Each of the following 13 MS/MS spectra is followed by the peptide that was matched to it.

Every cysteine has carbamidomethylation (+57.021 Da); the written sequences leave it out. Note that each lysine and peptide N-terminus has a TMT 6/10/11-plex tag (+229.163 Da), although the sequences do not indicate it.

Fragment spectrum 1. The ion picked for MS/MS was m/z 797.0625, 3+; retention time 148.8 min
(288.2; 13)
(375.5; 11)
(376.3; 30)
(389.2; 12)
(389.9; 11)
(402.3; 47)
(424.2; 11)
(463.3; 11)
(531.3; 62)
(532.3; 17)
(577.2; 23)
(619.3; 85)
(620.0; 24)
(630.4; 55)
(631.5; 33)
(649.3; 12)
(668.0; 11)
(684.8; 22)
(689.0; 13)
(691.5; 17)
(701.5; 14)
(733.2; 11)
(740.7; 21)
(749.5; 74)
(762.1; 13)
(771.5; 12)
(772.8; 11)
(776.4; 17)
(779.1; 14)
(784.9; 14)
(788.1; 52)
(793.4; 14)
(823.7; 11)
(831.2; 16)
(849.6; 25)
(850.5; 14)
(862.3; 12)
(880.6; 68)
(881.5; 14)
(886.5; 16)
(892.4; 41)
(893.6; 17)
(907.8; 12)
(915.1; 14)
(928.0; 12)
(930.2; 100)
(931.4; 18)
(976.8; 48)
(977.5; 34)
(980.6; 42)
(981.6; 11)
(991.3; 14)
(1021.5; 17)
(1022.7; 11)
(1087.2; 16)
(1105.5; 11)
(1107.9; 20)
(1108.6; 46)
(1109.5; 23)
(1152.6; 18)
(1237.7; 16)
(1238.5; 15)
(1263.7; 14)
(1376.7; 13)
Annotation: y2 +IR (288.2) | y3 +N (402.3) | y4 +E (531.3) | y5 +V (630.4) | y6 +Y (793.4) | y7 +V (892.4) | y8 +E (1021.5) | y9 +M (1152.6) | b4 (691.5) | b6 +SA (849.6) | b8 +MQ (1108.6) | b9 +E (1237.7) | b9²⁺ (619.3) | b10²⁺ +M (684.8) | b11²⁺ +E (749.5) | b13²⁺ +VY (880.6) | b14²⁺ +V (930.2) | y6-NH3 (776.4) | y10-H2O (1263.7) | y12-H2O²⁺ (762.1) | b7 or y16²⁺ (980.6) | y4 iso1 (532.3) | b6 iso1 (850.5) | b8 iso1 (1109.5) | b9 iso1 (1238.5)
Possible peptides:
1. SIFNSAMQEMEVYVENIR: almost certain

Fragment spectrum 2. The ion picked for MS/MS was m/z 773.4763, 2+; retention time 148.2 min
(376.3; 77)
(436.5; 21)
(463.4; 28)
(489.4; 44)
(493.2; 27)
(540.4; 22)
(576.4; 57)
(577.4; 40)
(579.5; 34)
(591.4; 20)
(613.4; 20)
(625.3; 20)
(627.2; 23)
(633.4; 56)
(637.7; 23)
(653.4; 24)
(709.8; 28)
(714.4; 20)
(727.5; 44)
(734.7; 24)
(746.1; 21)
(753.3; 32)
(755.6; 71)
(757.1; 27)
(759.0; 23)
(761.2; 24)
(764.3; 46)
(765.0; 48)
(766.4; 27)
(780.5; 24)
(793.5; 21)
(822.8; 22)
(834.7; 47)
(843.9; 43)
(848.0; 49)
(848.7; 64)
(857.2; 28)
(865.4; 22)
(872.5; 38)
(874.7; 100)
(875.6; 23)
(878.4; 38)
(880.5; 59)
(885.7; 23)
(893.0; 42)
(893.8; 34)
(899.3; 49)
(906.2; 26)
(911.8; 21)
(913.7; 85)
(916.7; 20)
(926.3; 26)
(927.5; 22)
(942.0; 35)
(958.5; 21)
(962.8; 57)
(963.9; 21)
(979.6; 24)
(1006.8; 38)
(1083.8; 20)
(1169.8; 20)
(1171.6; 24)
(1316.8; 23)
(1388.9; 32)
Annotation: y1 +K (376.3) | y2 +S (463.4) | y3 +I (576.4) | y4 +G (633.4) | y5 +F (780.5) | y7 +LL (1006.8) | y8 +Y (1169.8) | b2 +FY (540.4) | b3 +L (653.4) | b4 +L (766.4) | b5 +F (913.7) | b7 +GI (1083.8) | a3 (625.3) | p-H2O²⁺ (764.3)
Possible peptides:
1. FYLLFGISK: almost certain

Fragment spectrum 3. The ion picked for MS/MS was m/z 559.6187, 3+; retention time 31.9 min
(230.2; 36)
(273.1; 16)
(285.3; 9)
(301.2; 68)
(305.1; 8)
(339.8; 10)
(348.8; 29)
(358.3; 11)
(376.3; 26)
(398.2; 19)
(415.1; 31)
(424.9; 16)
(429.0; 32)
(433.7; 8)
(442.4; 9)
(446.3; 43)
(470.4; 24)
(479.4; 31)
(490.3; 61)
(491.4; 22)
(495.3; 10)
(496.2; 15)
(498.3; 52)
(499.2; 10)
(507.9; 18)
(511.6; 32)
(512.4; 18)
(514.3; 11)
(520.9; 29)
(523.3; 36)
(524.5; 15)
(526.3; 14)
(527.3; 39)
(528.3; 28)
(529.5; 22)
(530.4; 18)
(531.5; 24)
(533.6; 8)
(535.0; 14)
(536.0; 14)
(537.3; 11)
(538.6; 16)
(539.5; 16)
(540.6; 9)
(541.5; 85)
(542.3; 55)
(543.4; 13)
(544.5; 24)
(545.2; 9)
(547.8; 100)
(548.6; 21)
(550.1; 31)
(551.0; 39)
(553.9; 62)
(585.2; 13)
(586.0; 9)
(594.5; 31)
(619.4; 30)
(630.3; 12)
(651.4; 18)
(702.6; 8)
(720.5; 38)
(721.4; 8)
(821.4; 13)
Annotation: y1 +K (376.3) | y2 +N (490.3) | y3 +E (619.4) | y4 +T (720.5) | y5 +T (821.4) | y7²⁺ +SC (535.0) | b1 +Q (358.3) | b2 +H (495.3) | b4²⁺ +NS (348.8) | b5²⁺ +C (429.0) | b6²⁺ +T (479.4) | b8²⁺ +TE (594.5) | b9²⁺ or y9-H2O²⁺ (651.4) | p-H2O³⁺ (553.9) | y4 iso1 (721.4)
Possible peptides:
1. QHNSCTTENK: almost certain

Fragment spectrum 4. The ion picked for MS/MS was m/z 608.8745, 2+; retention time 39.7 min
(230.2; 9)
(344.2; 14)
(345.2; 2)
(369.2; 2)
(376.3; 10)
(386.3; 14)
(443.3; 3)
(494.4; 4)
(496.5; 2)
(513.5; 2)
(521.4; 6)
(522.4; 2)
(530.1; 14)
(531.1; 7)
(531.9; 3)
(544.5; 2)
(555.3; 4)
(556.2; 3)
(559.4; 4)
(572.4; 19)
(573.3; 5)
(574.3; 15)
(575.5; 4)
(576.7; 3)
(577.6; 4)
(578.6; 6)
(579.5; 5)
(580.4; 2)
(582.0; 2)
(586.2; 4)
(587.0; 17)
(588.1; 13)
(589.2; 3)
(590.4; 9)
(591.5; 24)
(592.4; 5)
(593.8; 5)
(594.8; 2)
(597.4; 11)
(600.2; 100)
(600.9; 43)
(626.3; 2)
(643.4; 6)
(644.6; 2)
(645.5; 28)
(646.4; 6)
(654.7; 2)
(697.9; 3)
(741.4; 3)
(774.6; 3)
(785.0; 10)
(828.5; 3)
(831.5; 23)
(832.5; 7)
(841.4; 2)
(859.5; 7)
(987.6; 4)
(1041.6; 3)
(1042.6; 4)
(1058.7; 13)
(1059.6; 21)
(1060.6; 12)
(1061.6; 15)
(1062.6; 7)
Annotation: y1 +K (376.3) | y3 +PT (574.3) | y4 +A (645.5) | y5 +E (774.6) | y6 +G (831.5) | b1 +R (386.3) | b2 +G (443.3) | b3 +E (572.4) | b4 +A (643.4) | b6 +PT (841.4) | b3-NH3 (555.3) | b4-NH3 (626.3) | a3 (544.5) | p-H2O²⁺ (600.2) | b3 iso1 (573.3) | y3 iso1 (575.5) | b4 iso1 (644.6) | y4 iso1 (646.4) | y6 iso1 (832.5)
Possible peptides:
1. RGEAPTK: almost certain

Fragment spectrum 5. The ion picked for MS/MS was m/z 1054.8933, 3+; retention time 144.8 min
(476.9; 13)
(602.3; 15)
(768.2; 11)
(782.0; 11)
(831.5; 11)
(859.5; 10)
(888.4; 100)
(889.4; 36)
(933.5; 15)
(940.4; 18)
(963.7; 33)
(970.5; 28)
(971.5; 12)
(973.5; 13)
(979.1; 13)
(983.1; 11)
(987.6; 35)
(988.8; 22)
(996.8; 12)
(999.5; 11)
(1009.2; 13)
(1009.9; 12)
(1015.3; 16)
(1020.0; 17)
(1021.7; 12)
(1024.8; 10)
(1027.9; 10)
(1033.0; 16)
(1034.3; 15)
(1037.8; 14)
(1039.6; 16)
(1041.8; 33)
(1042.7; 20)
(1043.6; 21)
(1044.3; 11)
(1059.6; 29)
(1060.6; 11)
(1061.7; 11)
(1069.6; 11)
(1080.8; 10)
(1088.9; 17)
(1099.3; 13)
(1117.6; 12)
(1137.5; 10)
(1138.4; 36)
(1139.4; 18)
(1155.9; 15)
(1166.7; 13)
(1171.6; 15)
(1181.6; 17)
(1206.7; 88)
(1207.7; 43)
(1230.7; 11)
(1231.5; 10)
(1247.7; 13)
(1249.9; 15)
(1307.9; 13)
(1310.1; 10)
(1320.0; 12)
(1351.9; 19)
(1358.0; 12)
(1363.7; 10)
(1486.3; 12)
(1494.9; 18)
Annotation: y5 (602.3) | y8 +GND (888.4) | y9 +V (987.6) | y11 +IA (1171.6) | y19²⁺ (979.1) | b6 (859.5) | b8 +SL (1059.6) | b9 +F (1206.7) | b17²⁺ (996.8) | b19²⁺ +IA (1088.9) | b20²⁺ +V (1138.4) | b21²⁺ +G (1166.7) | b27²⁺ (1494.9) | y7 or a6 (831.5) | b18-H2O²⁺ or y20-NH3²⁺ (1044.3) | y8 iso1 (889.4) | b8 iso1 (1060.6) | b9 iso1 (1207.7)
Possible peptides:
1. MITVNASLFPSSVTNSLIAVGNDGLQER: highly likely

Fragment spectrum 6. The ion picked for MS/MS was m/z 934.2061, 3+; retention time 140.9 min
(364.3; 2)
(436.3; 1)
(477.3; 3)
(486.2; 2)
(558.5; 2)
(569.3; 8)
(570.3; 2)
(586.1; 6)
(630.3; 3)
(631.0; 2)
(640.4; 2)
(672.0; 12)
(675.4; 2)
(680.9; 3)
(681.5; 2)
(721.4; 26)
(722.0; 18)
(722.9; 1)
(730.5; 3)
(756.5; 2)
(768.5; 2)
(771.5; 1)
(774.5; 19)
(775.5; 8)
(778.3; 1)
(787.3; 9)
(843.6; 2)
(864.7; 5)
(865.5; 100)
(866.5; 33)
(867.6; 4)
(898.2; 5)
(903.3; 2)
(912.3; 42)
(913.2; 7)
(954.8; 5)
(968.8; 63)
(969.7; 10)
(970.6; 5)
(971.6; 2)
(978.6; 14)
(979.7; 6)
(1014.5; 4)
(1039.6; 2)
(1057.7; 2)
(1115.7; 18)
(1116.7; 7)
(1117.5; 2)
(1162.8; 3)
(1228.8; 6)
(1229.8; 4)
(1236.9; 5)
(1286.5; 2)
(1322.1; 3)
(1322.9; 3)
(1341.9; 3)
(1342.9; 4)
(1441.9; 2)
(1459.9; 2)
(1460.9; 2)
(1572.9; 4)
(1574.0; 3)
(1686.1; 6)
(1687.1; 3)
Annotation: y2 +TK (477.3) | y3 +Y (640.4) | y4 +Q (768.5) | y5 +P (865.5) | y6 +I (978.6) | y7 +H (1115.7) | y7²⁺ (558.5) | y8 +I (1228.8) | y9 +I (1341.9) | y21²⁺ (1236.9) | b5 (675.4) | b6 +V (774.5) | b8 +PV (970.6) | b9 +S (1057.7) | b11²⁺ +MA (630.3) | b12²⁺ +T (680.9) | b13 +V (1459.9) | b13²⁺ (730.5) | b14 +I (1572.9) | b14²⁺ (787.3) | b15 +I (1686.1) | b16²⁺ +H (912.3) | b17²⁺ +I (968.8) | b20²⁺ +PQY (1162.8) | b6-H2O (756.5) | b12-H2O (1342.9) | b13-H2O (1441.9) | b13-H2O²⁺ or y10²⁺ (721.4) | b6 iso1 (775.5) | y5 iso1 (866.5) | b8 iso1 (971.6) | y6 iso1 (979.7) | y7 iso1 (1116.7) | y8 iso1 (1229.8) | b13 iso1 (1460.9) | b14 iso1 (1574.0) | b15 iso1 (1687.1)
Possible peptides:
1. VTTGSVPVSMATVIIHIPQYTK: almost certain

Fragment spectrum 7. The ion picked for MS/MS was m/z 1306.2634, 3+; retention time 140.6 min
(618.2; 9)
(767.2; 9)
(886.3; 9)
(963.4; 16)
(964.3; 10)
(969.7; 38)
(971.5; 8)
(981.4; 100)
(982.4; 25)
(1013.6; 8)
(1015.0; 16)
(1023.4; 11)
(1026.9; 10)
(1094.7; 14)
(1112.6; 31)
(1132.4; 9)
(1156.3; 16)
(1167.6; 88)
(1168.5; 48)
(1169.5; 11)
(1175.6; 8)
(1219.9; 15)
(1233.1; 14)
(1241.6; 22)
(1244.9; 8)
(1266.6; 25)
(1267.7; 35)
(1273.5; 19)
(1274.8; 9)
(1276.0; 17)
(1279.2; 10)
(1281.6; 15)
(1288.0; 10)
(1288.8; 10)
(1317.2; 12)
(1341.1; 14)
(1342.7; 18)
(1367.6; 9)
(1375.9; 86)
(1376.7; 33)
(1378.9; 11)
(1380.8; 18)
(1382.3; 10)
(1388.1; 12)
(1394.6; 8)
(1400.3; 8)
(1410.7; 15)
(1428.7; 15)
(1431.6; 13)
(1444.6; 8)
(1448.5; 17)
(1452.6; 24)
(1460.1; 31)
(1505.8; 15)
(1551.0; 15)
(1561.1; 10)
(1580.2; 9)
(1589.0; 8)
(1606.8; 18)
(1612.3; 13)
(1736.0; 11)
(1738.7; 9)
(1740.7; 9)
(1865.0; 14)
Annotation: y9 (981.4) | y12 +VSV (1266.6) | y19²⁺ (969.7) | y20²⁺ +D (1026.9) | y22²⁺ +EE (1156.3) | y24²⁺ +YT (1288.0) | b3 +MQE (618.2) | b7 (1013.6) | b8 +V (1112.6) | b9 +E (1241.6) | b10 +T (1342.7) | b11 +Y (1505.8) | b12 +T (1606.8) | b13 +E (1736.0) | b20²⁺ (1233.1) | b23²⁺ +SVV (1375.9) | y9-H2O (963.4) | y24-H2O²⁺ (1279.2) | b21-H2O²⁺ (1267.7) | b22-H2O²⁺ (1317.2) | b25-H2O²⁺ (1460.1) | b17-H2O²⁺ or b8-H2O (1094.7) | y11 or b19²⁺ (1167.6) | y14 or y27²⁺ (1452.6) | y9-H2O iso1 (964.3) | y9 iso1 (982.4)
Possible peptides:
1. MQEPGQIVETYTEEDPEGAMSVVSVETSDDGTTR: highly likely

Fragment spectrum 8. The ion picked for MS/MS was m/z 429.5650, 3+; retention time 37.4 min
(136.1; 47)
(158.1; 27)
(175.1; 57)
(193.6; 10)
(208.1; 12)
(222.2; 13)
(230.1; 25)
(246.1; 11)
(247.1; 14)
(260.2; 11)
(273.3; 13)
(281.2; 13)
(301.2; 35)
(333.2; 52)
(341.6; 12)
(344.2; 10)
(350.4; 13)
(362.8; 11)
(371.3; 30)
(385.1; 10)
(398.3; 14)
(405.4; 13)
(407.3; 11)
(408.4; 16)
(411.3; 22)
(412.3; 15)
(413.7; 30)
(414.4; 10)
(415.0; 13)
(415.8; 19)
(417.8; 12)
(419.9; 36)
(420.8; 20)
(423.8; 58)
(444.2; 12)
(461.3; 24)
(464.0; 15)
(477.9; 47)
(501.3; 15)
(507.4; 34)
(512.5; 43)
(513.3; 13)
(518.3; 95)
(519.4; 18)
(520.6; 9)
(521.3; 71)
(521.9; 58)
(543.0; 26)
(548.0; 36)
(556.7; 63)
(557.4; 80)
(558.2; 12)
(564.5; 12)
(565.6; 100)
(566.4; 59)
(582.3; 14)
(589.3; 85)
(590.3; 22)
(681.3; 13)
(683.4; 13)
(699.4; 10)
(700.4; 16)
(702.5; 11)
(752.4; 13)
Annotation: y1 +R (175.1) | y2 +A (246.1) | y3 +S (333.2) | y4 +Q (461.3) | y5 +G (518.3) | y6 +Y (681.3) | b5²⁺ (413.7) | b6²⁺ +Q (477.9) | b7²⁺ +S (521.3) | b8²⁺ +A (556.7) | b2²⁺ or y4-H2O²⁺ (222.2) | p-H2O³⁺ (423.8) | imm. Y (136.1) | y5 iso1 (519.4)
Possible peptides:
1. RGYYGQSAR: almost certain

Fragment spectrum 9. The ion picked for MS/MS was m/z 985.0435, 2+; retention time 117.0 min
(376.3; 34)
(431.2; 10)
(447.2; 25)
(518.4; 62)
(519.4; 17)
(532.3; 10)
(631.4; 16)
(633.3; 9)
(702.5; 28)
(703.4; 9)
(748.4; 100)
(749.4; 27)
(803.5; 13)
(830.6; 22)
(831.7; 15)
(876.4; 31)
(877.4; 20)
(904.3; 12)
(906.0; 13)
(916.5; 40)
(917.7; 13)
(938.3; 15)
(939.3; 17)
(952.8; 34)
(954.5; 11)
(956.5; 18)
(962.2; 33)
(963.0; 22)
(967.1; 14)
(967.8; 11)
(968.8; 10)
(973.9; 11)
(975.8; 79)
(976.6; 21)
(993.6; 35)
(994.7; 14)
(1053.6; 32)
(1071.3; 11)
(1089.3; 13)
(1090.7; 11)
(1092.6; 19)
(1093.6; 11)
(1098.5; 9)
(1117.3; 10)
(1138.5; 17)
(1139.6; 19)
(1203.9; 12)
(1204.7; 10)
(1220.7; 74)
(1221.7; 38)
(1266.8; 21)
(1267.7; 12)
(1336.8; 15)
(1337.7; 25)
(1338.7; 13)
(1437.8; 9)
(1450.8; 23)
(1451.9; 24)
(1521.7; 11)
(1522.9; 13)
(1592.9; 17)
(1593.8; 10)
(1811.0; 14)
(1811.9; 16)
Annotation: y1 +K (376.3) | y2 +A (447.2) | y3 +A (518.4) | y4 +I (631.4) | y5 +A (702.5) | y6 +Q (830.6) | y7 +Y (993.6) | y8 +V (1092.6) | y9 +Q (1220.7) | b2 +NS (431.2) | b3 +T (532.3) | b4 +T (633.3) | b5 +D (748.4) | b6 +Q (876.4) | b8 +VY (1138.5) | b10 +QA (1337.7) | b11 +I (1450.8) | b12 +A (1521.7) | b13 +A (1592.9) | p-H2O²⁺ (975.8) | y3 iso1 (519.4) | y5 iso1 (703.4) | b5 iso1 (749.4) | y6 iso1 (831.7) | b6 iso1 (877.4) | y7 iso1 (994.7) | y8 iso1 (1093.6) | y9 iso1 (1221.7) | b10 iso1 (1338.7) | b11 iso1 (1451.9) | b13 iso1 (1593.8)
Possible peptides:
1. NSTTDQVYQAIAAK at M+1: highly likely

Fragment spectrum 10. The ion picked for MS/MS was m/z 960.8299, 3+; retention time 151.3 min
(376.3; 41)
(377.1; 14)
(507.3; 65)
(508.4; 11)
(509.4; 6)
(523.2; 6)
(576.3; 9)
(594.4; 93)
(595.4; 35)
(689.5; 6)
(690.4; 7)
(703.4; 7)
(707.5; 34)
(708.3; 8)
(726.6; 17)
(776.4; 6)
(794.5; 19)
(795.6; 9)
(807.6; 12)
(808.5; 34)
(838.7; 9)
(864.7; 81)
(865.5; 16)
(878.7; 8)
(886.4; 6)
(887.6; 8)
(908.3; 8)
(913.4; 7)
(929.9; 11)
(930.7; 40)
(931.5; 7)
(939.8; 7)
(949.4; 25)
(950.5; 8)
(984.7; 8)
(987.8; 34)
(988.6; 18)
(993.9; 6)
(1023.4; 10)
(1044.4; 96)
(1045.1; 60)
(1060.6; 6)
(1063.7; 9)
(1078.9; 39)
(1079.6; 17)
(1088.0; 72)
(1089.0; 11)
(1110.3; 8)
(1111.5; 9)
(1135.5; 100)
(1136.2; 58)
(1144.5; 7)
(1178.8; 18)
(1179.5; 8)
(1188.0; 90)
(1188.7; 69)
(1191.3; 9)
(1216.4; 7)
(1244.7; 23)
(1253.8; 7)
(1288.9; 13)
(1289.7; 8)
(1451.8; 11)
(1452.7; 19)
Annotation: y1 +K (376.3) | y2 +M (507.3) | y3 +S (594.4) | y4 +L (707.5) | y5 +S (794.5) | b7 (1060.6) | b10 +DLY (1451.8) | b10²⁺ (726.6) | b12²⁺ +YL (864.7) | b13²⁺ +M (929.9) | b14²⁺ +D (987.8) | b15²⁺ +L (1044.4) | b16²⁺ +S (1088.0) | b18²⁺ +LS (1188.0) | y3-H2O (576.3) | y4-H2O (689.5) | y4-NH3 (690.4) | y5-H2O (776.4) | b18-H2O²⁺ (1178.8) | y1 iso1 (377.1) | y2 iso1 (508.4) | y3 iso1 (595.4) | y4 iso1 (708.3) | y5 iso1 (795.6)
Possible peptides:
1. QVEDYPVDLYYLMDLSLSMK: highly likely

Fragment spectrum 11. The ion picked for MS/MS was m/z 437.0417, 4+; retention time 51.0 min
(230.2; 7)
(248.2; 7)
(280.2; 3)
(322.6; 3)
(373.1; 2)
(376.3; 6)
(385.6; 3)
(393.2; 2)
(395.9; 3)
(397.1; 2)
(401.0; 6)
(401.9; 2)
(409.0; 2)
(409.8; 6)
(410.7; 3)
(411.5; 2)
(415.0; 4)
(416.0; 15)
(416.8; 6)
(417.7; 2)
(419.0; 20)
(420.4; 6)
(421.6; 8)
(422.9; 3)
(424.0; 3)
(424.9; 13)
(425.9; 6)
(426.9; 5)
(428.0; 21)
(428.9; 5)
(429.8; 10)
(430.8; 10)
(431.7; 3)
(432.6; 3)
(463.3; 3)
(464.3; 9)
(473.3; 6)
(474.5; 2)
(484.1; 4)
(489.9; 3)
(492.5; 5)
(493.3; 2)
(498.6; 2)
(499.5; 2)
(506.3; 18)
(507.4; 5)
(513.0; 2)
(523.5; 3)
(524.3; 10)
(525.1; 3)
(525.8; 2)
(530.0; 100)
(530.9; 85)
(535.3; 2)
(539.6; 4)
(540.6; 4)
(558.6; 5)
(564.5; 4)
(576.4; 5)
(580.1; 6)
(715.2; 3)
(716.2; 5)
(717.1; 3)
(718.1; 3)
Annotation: y1 +K (376.3) | y2 +P (473.3) | y3²⁺ +K (416.0) | y4²⁺ +P (464.3) | y2 iso1 (474.5)
Possible peptides:
1. KGSSPKPK: highly likely

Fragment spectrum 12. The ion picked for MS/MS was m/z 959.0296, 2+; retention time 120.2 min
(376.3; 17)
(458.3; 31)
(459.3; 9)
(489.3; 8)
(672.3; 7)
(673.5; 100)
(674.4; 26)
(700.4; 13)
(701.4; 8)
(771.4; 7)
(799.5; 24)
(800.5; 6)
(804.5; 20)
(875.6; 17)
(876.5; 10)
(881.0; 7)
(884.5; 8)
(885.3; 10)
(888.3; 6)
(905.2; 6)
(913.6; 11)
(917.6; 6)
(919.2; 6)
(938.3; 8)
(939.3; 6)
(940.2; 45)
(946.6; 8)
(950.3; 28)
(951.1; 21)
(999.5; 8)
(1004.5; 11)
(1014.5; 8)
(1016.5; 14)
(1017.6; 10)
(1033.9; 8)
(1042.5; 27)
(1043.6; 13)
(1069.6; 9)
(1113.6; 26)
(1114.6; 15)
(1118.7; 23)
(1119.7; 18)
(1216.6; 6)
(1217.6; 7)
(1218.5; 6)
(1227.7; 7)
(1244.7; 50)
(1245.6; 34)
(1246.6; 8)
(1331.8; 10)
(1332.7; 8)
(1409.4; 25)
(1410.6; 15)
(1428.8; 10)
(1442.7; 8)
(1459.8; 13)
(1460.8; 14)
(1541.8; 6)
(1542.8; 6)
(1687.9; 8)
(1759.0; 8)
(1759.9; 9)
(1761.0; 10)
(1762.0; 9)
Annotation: y1 +K (376.3) | y4 +PSL (673.5) | y5 +M (804.5) | y6 +A (875.6) | y7 +E (1004.5) | y8 +N (1118.7) | y10 +NV (1331.8) | y11 +Q (1459.8) | b2 +LD (458.3) | b4 +QN (700.4) | b5 +V (799.5) | b6 +N (913.6) | b7 +E (1042.5) | b8 +A (1113.6) | b9 +M (1244.7) | b11 +PS (1428.8) | b12 +L (1541.8) | y11-NH3 (1442.7) | b9-NH3 (1227.7) | a4 (672.3) | a5 (771.4) | a9 (1216.6) | p-H2O²⁺ (950.3) | b2 iso1 (459.3) | y4 iso1 (674.4) | b5 iso1 (800.5) | y6 iso1 (876.5) | b7 iso1 (1043.6) | b8 iso1 (1114.6) | y8 iso1 (1119.7) | b9 iso1 (1245.6) | y10 iso1 (1332.7) | y11 iso1 (1460.8) | b12 iso1 (1542.8)
Possible peptides:
1. LDQNVNEAMPSLK: almost certain

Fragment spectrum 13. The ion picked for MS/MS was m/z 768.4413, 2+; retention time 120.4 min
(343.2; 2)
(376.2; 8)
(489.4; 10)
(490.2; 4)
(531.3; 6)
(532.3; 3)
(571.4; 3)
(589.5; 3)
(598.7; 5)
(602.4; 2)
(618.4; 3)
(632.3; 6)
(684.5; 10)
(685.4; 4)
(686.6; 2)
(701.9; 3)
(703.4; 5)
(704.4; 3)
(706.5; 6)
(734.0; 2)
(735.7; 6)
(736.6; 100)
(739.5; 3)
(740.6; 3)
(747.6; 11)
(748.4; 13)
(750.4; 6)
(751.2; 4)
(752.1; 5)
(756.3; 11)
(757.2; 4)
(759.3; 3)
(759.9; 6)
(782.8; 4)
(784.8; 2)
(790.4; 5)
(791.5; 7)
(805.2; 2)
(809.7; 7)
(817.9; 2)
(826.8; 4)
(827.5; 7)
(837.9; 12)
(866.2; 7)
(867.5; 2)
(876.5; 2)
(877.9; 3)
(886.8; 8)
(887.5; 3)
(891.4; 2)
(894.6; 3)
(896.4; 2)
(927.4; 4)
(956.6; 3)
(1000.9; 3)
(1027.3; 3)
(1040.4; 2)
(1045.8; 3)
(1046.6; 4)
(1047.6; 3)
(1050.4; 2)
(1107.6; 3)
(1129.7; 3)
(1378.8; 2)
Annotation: y1 +K (376.2) | y2 +L (489.4) | y3 +E (618.4) | y4 +E (747.6) | y5 +E (876.5) | y7 +AV (1046.6) | b1 +L (343.2)
Possible peptides:
1. LM[Oxidation]AVEEELK: highly likely

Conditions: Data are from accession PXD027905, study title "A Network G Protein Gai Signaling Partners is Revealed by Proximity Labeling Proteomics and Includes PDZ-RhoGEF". Origin (species): Homo sapiens. The study used BioID2 proximity labeling in intact cells to find proteins that selectively interact with the GTP-bound (active) form of Gαi1. Biotinylated proteins from cells expressing BioID2-tagged Gαi1 constructs, including a constitutively active mutant, were compared by TMT 10-plex quantitative proteomics. All conditions are multiplexed in one pooled, fractionated sample. The peptides result from digestion with trypsin. The measurements used Orbitrap Fusion as the mass spectrometer and CID for fragmentation. MS2 resolution: low (0.5 m/z tolerance).